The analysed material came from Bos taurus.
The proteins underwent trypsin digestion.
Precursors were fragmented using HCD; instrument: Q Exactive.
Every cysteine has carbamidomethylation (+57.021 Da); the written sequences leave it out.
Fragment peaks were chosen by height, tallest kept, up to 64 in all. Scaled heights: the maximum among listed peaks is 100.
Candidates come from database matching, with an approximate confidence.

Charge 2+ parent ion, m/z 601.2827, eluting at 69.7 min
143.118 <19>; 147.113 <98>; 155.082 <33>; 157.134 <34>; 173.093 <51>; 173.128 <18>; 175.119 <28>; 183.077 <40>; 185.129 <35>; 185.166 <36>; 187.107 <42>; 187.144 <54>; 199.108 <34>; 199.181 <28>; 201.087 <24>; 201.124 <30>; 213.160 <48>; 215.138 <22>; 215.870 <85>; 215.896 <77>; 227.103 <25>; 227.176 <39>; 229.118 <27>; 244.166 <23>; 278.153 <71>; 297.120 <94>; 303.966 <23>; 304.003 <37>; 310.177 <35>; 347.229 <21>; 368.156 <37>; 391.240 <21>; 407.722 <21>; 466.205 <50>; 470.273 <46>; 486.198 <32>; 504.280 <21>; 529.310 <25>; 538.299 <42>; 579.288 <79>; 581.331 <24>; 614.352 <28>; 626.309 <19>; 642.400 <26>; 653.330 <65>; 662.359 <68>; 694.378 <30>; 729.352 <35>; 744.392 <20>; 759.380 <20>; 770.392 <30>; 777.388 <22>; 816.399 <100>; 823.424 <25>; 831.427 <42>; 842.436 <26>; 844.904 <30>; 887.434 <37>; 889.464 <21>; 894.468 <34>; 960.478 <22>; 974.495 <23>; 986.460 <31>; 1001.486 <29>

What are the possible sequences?
EANAYDFIMK (99%)

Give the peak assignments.
147.11,y_1
278.15,y_2
391.24,y_3
538.30,y_4
653.33,y_5
816.40,y_6
887.43,y_7
1001.49,y_8
201.09,b_2
183.08,b_2-H2O
297.12,b_3-H2O
368.16,b_4-H2O
173.09,a_2
Apparently also in the isolation window: IDTRNELESYAYSLK, charge 3, m/z 601.30; its peaks: b_2 229.12, y_3 347.23, y_5 581.33, b_6 729.35, y_6 744.39, y_7 831.43, b_7 842.44